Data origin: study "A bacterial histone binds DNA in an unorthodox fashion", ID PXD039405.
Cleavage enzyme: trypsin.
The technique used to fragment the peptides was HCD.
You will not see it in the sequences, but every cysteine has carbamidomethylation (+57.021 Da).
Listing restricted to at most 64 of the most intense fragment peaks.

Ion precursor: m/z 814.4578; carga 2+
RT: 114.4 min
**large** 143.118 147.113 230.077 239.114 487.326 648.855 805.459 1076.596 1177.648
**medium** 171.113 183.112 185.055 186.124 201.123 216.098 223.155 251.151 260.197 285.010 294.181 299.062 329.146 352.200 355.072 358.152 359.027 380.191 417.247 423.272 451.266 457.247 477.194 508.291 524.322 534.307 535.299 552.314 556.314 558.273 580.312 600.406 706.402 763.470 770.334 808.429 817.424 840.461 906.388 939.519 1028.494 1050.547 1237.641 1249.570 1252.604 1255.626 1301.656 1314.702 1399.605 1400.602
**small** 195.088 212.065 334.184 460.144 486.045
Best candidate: VTLHTPTDYIGGILK, almost certain, 99%
Elemental formula: C75H122N18O22
Monoisotopic mass: 1626.8981 Da
Error: +1.8 ppm
Share of listed intensity explained: 54%
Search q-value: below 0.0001
From protein: Elongation factor 4 (lepA, P60930)
Organism: Bdellovibrio bacteriovorus
Fragment assignments:
* 143.118 = internal IG-CO
* 147.113 = y1+
* 171.113 = internal IG
* 183.112 = b2-H2O+
* 201.123 = b2+
* 223.155 = internal LH-CO
* 239.114 = internal HT
* 251.151 = internal LH
* 260.197 = y2+
* 352.200 = internal TLH
* 423.272 = a4+
* 451.266 = b4+
* 477.194 = internal PTDY
* 487.326 = y5+
* 524.322 = a5+
* 534.307 = b5-H2O+
* 552.314 = b5+
* 600.406 = y6+
* 648.855 = y12-H2O++
* 763.470 = y7+
* 1028.494 = b9+
* 1076.596 = y10+
* 1177.648 = y11+
* 1255.626 = b12+
* 1314.702 = y12+
Likely co-fragmented peptide: DNVSM(+15.99)QVNAVVYFK (2+), giving b2+ 230.077, y2+ 294.181, b3+ 329.146, y3+ 457.247, y4+ 556.314, y7+ 840.461, y11+ 1301.656